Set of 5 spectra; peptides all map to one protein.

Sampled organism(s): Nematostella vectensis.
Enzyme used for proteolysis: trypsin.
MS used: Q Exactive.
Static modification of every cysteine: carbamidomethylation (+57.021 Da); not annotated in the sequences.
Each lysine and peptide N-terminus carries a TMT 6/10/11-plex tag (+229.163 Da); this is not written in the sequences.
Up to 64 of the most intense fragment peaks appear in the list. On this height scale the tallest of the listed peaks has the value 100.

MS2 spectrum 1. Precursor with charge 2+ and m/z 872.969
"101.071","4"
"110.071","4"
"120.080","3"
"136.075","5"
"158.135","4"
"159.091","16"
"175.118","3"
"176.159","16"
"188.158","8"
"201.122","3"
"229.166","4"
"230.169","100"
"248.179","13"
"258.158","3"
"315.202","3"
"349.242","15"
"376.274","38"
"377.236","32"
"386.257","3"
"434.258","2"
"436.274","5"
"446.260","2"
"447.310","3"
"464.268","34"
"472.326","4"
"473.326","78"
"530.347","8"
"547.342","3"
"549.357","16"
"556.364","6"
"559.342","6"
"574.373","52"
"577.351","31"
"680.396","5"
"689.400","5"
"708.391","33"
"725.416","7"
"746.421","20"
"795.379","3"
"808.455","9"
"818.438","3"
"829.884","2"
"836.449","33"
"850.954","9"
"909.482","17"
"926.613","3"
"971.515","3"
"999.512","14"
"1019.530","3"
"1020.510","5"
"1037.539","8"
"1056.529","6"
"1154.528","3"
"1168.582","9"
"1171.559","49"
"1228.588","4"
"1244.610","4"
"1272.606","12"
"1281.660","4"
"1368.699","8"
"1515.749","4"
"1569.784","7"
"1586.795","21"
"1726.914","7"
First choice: FSLMQYGDTPK (0.99)
Fragment annotation:
immonium Q 101.07
immonium F 120.08
immonium Y 136.08
internal SL 201.12
intact tag 230.17
a1 349.24
y1 376.27
b1 377.24
a2 436.27
b2-H2O 446.26
b2 464.27
y2 473.33
a3 549.36
y3-H2O 556.36
b3-H2O 559.34
y3 574.37
b3 577.35
a4 680.40
y4 689.40
b4 708.39
y5 746.42
a5 808.46
b5-H2O 818.44
b5 836.45
y6 909.48
a6 971.52
b6 999.51
y7-H2O 1019.53
y7-NH3 1020.51
y7 1037.54
b7 1056.53
b8-NH3 1154.53
y8 1168.58
b8 1171.56
a9 1244.61
b9 1272.61
y9 1281.66
y10 1368.70

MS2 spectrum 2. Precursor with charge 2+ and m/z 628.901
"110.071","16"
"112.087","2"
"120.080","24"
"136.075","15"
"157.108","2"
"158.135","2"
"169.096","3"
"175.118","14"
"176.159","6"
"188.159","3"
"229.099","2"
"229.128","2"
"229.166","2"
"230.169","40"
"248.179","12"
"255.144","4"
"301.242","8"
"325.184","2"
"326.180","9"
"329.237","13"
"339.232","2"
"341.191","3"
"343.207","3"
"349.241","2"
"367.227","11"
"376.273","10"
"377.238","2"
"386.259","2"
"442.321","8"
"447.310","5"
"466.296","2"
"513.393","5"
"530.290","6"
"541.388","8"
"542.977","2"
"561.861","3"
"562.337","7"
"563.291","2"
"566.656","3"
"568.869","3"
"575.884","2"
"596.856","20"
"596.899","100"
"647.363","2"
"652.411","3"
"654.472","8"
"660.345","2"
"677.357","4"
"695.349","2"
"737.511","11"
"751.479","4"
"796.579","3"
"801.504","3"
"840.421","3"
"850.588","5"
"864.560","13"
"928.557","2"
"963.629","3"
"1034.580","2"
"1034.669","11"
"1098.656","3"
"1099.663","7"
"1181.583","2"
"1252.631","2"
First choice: VLVLM(ox)IPAR (0.99)
Fragment annotation:
immonium R-NH3 112.09
y1-H2O 157.11
y1 175.12
y2-NH3 229.13
intact tag 230.17
a1 301.24
y3-NH3 326.18
b1 329.24
y3 343.21
b2 442.32
a3 513.39
b3 541.39
parent-CH4SO++ 596.90
y6-CH4SO 652.41
b4 654.47
b5-CH4SO 737.51
y7-CH4SO 751.48
b5 801.50
b6-CH4SO 850.59
y8-CH4SO 864.56
y8 928.56

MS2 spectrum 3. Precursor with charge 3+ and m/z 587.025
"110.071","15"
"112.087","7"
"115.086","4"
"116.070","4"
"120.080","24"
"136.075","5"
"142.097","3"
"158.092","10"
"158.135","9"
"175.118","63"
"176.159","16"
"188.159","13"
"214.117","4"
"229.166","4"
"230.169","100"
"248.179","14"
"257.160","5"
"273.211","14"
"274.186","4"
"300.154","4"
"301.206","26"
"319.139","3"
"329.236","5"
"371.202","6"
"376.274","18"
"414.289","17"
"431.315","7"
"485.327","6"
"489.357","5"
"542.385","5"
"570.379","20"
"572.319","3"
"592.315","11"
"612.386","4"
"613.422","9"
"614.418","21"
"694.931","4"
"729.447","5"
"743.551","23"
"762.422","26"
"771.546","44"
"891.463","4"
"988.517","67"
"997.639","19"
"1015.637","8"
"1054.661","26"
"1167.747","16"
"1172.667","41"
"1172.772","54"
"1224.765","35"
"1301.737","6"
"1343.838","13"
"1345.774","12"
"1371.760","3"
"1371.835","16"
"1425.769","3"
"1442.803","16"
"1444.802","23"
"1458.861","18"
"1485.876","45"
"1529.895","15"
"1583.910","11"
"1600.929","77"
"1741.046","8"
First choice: ALKPEGIGFNVR (0.99)
Fragment annotation:
immonium R-NH3 112.09
immonium F 120.08
y1-NH3 158.09
y1 175.12
internal NV 214.12
intact tag 230.17
y2-NH3 257.16
a1 273.21
y2 274.19
internal EGI 300.15
b1 301.21
internal GFN 319.14
y3-NH3 371.20
b2 414.29
y5 592.32
a3 743.55
y7 762.42
b3 771.55
y8 891.46
y9 988.52
b5 997.64
b6 1054.66
b7 1167.75
b8 1224.77
a9 1343.84
y10 1345.77
b9 1371.84
y11 1458.86
b10 1485.88

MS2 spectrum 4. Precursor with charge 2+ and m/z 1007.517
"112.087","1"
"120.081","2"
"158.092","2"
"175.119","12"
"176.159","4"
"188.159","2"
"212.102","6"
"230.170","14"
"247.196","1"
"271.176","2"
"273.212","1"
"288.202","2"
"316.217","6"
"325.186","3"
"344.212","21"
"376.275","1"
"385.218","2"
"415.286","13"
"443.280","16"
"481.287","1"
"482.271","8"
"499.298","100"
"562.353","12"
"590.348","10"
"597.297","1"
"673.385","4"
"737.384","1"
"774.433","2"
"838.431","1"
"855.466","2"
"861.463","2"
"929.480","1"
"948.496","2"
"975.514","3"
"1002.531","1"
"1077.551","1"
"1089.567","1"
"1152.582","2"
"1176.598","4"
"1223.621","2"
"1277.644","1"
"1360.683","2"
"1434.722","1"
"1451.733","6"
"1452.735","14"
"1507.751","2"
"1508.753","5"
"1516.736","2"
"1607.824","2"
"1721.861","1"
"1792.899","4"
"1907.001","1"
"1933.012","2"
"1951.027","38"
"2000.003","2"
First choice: NVFM(ox)TSSFGALDPNLR (0.99)
Fragment annotation:
immonium R-NH3 112.09
immonium F 120.08
y1-NH3 158.09
y1 175.12
internal PN 212.10
intact tag 230.17
y2-NH3 271.18
y2 288.20
a1 316.22
internal PNL 325.19
b1 344.21
y3-NH3 385.22
a2 415.29
b2 443.28
y4-H2O 481.29
y4-NH3 482.27
y4 499.30
a3 562.35
b3 590.35
y5-NH3 597.30
b4-CH4SO 673.39
b4 737.38
b5-CH4SO 774.43
b5 838.43
y8 855.47
b6-CH4SO 861.46
b7-CH4SO 948.50
parent-CH4SO++ 975.51
y9 1002.53
y10 1089.57
b9-CH4SO 1152.58
y11 1176.60
b10-CH4SO 1223.62
y12 1277.64
y13-CH4SO 1360.68
b12-CH4SO 1451.73
y14-CH4SO 1507.75

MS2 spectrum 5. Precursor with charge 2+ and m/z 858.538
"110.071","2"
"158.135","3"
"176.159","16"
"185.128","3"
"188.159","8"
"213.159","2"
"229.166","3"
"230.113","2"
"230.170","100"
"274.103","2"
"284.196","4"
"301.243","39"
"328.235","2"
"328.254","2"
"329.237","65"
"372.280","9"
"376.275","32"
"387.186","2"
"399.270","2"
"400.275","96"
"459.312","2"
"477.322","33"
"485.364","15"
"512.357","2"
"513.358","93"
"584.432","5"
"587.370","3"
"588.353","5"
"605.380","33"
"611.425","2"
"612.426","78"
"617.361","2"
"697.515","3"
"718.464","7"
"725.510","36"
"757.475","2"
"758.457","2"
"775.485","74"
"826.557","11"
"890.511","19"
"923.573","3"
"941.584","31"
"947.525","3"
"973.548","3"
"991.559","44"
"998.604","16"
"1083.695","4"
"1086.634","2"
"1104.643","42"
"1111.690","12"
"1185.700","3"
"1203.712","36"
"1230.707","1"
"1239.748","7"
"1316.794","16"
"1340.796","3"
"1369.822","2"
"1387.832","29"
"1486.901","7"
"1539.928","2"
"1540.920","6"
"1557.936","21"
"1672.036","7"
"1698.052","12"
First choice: VALVLTDGIQTK (0.99)
Fragment annotation:
internal AL 185.13
internal LV 213.16
internal QT 230.11
intact tag 230.17
internal TDG 274.10
internal ALV 284.20
a1 301.24
b1 329.24
a2 372.28
y1 376.28
internal LTDG 387.19
b2 400.28
y2-H2O 459.31
y2 477.32
a3 485.36
b3 513.36
a4 584.43
y3-H2O 587.37
y3-NH3 588.35
y3 605.38
b4 612.43
a5 697.52
y4 718.46
b5 725.51
y5-H2O 757.48
y5-NH3 758.46
y5 775.49
b6 826.56
y6 890.51
b7-H2O 923.57
b7 941.58
y7-H2O 973.55
y7 991.56
b8 998.60
a9 1083.70
y8-H2O 1086.63
y8 1104.64
b9 1111.69
y9-H2O 1185.70
y9 1203.71
b10 1239.75
y10 1316.79
b11 1340.80
y11-H2O 1369.82
y11 1387.83

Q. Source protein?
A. Collagen alpha-3(VI) chain (NEMVEDRAFT_v1g213152, A7SJB7).